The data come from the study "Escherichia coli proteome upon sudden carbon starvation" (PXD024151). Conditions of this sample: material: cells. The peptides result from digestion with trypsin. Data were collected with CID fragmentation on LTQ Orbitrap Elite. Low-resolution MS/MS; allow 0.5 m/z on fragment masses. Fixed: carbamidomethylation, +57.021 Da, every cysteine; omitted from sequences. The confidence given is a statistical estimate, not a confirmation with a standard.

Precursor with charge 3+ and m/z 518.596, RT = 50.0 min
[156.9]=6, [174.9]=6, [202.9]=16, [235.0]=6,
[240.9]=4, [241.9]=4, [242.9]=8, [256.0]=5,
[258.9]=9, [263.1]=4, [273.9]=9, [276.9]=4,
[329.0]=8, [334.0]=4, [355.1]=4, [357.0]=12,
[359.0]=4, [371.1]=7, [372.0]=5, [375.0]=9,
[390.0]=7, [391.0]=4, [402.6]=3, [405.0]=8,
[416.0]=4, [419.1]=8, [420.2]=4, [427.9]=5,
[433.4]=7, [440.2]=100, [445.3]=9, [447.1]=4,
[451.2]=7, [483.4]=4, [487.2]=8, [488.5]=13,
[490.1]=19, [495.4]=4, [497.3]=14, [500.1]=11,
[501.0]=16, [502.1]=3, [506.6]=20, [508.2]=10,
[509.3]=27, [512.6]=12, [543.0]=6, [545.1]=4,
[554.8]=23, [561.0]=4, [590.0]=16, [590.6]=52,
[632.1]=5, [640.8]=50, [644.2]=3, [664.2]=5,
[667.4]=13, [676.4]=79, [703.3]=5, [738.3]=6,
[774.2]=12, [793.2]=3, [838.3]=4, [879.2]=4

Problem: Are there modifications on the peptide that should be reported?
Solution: None to report.

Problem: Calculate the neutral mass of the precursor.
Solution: First m/z − 1.00728, then × 3: 1552.766 Da.

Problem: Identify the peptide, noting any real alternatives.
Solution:
- SDATADQHQLQALR | 99%

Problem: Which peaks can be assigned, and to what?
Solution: 676.4 y12++, 590.6 y10++, 640.8 y11++, 554.8 y9++, 202.9 b2, 497.3 y8++, 667.4 y12-H2O++, 512.6 precursor-H2O+++, 357.0 b4-H2O, 375.0 b4, 273.9 b3, 405.0 b8-NH3++ or b8-H2O++, 487.2 y4, 543.0 b6-H2O, 256.0 b3-H2O, 359.0 y3, 561.0 b6

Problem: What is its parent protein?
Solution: Uncharacterized tRNA/rRNA methyltransferase LasT (lasT, P37005), residues 165 to 178.

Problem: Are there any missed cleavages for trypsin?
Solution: Count: 0.

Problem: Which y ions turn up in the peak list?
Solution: y3, y4, y8, y9, y10, y11 and y12.

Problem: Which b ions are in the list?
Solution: b2, b3, b4 and b6.